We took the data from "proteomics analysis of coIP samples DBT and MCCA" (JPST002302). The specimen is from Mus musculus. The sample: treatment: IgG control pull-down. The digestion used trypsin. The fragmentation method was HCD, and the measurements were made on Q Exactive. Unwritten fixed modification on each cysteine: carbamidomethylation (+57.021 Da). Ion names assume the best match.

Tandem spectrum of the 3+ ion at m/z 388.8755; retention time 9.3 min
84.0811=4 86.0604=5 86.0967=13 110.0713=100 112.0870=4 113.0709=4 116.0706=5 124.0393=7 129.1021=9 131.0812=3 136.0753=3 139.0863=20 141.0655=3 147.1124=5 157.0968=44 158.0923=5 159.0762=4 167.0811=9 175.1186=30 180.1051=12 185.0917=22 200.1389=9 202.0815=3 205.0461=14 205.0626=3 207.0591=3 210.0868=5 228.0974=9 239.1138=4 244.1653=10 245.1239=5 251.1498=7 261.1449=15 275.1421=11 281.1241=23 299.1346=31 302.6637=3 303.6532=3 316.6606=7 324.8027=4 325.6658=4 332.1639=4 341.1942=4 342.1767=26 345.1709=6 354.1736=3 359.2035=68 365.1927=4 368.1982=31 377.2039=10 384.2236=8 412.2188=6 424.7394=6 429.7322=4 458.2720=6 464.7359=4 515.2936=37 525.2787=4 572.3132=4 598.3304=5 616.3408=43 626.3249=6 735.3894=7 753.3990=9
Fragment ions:
175.1186: y1
359.2035: y3
180.1051: y3^2
458.2720: y4
515.2936: y5
616.3408: y6
753.3990: y7
377.2039: y7^2
185.0917: b2
299.1346: b3
412.2188: b4
275.1421: b5^2
325.6658: b6^2
354.1736: b7^2
158.0923: y1-NH3
245.1239: y2-NH3
341.1942: y3-H2O
342.1767: y3-NH3
598.3304: y6-H2O
735.3894: y7-H2O
368.1982: y7-H2O^2
424.7394: y8-H2O^2
525.2787: y10-H2O^2
167.0811: b2-H2O
281.1241: b3-H2O
316.6606: b6-H2O^2
345.1709: b7-H2O^2
157.0968: a2
384.2236: a4
131.0812: TG-CO internal
141.0655: TG-H2O internal
159.0762: TG internal
202.0815: SN internal
239.1138: HT internal
251.1498: LH internal
365.1927: NLH internal
86.0967: Imm-L/I
110.0713: Imm-H
112.0870: Imm-R-NH3
Assignment: [+26.0157]-ASNLHTGVPSR, 0.90
Modified residues: an acetaldehyde adduct on the N-terminus
Cleavages seen: 8 of 10
Protein: Immunoglobulin kappa chain variable 15-103 (Igkv15-103, A0A140T8P3)
Residues: 71-81
Organism: Mus musculus
Residues the ladder does not order: A1-S2, P9-S10